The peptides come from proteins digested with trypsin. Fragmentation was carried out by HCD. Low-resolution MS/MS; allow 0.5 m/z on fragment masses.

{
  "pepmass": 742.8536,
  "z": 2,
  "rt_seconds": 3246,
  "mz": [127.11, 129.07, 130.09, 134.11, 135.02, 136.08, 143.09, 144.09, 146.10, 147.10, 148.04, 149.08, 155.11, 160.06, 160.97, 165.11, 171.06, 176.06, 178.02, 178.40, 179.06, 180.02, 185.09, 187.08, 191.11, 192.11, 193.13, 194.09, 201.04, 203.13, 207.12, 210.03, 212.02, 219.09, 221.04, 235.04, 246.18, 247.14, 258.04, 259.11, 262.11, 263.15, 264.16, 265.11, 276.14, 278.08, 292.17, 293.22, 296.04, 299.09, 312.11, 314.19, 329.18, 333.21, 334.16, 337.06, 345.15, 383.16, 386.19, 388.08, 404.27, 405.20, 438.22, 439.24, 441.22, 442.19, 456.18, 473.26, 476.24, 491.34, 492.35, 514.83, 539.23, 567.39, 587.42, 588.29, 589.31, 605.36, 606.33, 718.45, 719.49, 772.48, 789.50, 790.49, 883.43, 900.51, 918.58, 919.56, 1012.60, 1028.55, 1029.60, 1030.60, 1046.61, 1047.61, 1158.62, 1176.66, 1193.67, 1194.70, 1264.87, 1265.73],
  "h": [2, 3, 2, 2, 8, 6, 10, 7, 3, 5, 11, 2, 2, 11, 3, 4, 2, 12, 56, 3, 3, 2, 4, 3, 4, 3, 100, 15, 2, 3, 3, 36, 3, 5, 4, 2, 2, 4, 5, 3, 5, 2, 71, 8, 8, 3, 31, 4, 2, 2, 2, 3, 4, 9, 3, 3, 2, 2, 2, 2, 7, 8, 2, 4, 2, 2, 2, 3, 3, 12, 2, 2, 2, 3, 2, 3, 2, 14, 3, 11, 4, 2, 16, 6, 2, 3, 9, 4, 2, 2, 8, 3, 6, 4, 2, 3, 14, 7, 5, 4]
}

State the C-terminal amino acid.
K = lysine.

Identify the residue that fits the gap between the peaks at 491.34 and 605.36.
For a gap of 114.02, the match is asparagine (N), with residue mass 114.04.

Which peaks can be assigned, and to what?
147.10 is y1 | 193.13 is a1 | 264.16 is a2 | 276.14 is y2 | 292.17 is b2 | 333.21 is y3 | 404.27 is y4 | 439.24 is b3 | 473.26 is y5-H2O | 491.34 is y5 | 492.35 is y5 iso1 | 539.23 is a4 | 567.39 is b4 | 587.42 is y6-H2O | 605.36 is y6 | 606.33 is y6 iso1 | 718.45 is y7 | 719.49 is y7 iso1 | 772.48 is y8-NH3 | 789.50 is y8 | 790.49 is y8 iso1 | 900.51 is y9-H2O | 918.58 is y9 | 919.56 is y9 iso1 | 1028.55 is y10-H2O | 1029.60 is y10-NH3 | 1030.60 is y10-NH3 iso1 | 1046.61 is y10 | 1047.61 is y10 iso1 | 1176.66 is y11-NH3 | 1193.67 is y11 | 1194.70 is y11 iso1

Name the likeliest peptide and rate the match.
[Carbamidomethyl]-YAFQEALNSAGEK [strong]

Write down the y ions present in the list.
y1, y2, y3, y4, y5, y6, y7, y8, y9, y10 and y11.

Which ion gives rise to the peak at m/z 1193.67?
The signal at m/z 1193.67 corresponds to y11, namely the last 11 residues (FQEALNSAGEK), charge 1+.